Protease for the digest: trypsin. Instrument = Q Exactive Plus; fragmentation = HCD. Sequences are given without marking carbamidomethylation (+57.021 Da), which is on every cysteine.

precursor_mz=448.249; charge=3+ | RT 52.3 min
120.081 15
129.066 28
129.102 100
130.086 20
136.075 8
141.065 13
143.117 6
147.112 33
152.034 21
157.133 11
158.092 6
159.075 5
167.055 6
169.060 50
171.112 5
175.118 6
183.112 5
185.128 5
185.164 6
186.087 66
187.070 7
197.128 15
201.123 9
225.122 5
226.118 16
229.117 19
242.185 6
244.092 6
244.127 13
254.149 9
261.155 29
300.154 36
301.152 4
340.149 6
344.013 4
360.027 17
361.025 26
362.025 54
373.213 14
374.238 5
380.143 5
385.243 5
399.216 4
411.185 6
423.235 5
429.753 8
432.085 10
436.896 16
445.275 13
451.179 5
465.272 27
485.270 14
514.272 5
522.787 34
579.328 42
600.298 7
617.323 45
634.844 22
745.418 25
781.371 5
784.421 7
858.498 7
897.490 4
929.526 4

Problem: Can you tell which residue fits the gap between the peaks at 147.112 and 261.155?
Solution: The match is asparagine (N): gap 114.043, residue mass 114.043.

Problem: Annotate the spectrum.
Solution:
147.112  y1 +K
261.155  y2 +N
374.238  y3 +L
445.275  y4 +A
617.323  y6 +GD
745.418  y7 +K
373.213  y7^2+
858.498  y8 +L
429.753  y8^2+
465.272  y9^2+ +A
522.787  y10^2+ +D
579.328  y11^2+ +L
186.087  b2 +GQ
129.102  y1-H2O
130.086  y1-NH3
244.127  y2-NH3
600.298  y6-NH3
514.272  y10-NH3^2+
634.844  y12-NH3^2+
169.060  b2-NH3
158.092  a2
157.133  AL-CO internal
159.075  DA-CO internal
185.128  AL internal
187.070  DA internal
201.123  LD-CO internal
229.117  LD internal
242.185  LK internal
244.092  GDA internal
300.154  LDA internal

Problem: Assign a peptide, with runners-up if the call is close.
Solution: GQLDALKGDALNK
Estimated probability: 0.99

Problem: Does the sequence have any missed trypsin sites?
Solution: 1, located after K7.